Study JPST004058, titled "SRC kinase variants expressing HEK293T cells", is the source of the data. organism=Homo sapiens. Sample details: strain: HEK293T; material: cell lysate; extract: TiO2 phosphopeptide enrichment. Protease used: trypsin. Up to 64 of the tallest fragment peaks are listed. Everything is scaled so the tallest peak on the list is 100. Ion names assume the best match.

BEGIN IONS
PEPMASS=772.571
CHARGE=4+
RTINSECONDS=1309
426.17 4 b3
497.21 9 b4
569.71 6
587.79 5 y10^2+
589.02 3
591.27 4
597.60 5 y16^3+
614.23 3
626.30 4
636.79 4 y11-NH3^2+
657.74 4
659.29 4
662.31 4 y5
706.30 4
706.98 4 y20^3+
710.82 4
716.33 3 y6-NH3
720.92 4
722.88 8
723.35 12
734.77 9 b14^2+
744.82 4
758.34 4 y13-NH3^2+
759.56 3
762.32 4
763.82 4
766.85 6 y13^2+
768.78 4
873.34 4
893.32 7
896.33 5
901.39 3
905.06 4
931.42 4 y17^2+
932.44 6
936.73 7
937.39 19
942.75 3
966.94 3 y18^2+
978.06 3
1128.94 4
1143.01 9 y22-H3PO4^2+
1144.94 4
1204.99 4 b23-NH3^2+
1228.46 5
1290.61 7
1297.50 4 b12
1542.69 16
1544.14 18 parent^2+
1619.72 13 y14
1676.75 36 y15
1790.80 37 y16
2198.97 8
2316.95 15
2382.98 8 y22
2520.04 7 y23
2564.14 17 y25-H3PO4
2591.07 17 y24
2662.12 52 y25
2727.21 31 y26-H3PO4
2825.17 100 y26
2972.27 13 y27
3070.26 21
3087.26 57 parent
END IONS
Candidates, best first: {"DFYAAHPS[Phospho]ADAANGSNEDRGEVADEDKR": 0.99}
PTMs: phosphorylation on S8 | Formula: C123H184N39O53P | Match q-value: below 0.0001 | Protein match: Polycomb complex protein BMI-1 (BMI1, P35226) | Position in protein: 96-123 | Taxon: Homo sapiens